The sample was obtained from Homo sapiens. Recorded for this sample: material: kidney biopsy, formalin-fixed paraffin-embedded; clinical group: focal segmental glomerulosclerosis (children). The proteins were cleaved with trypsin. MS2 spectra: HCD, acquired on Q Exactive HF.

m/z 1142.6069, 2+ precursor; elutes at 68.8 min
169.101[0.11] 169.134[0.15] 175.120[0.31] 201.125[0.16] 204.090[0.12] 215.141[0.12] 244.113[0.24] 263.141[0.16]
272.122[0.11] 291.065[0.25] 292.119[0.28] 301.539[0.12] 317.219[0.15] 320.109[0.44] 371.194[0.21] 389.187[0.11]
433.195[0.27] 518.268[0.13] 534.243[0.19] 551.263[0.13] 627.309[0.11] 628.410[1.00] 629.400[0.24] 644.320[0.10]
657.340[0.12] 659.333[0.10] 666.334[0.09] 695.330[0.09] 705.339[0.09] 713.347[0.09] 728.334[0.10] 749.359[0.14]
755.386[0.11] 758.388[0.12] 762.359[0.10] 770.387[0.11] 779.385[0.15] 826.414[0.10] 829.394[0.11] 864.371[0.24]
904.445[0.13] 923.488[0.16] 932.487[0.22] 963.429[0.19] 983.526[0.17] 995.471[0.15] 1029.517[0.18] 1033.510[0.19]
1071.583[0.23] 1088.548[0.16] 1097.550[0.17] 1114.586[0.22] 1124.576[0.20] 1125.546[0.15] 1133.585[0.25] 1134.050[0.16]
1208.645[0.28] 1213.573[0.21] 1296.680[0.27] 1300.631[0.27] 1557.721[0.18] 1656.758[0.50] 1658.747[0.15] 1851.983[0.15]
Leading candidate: (+57.02)-MMITSQDVLHSWAVPTLGLK
ID confidence: about even, 40%
Precursor neutral mass: 2283.199 Da
Fragment annotation:
* 317.22 = y_3
* 628.41 = y_6
* 320.11 = b_2
* 433.20 = b_3
* 534.24 = b_4
* 963.43 = b_8
* 1213.57 = b_10
* 1557.72 = b_13
* 292.12 = a_2
* 1133.59 = prec-H2O^2+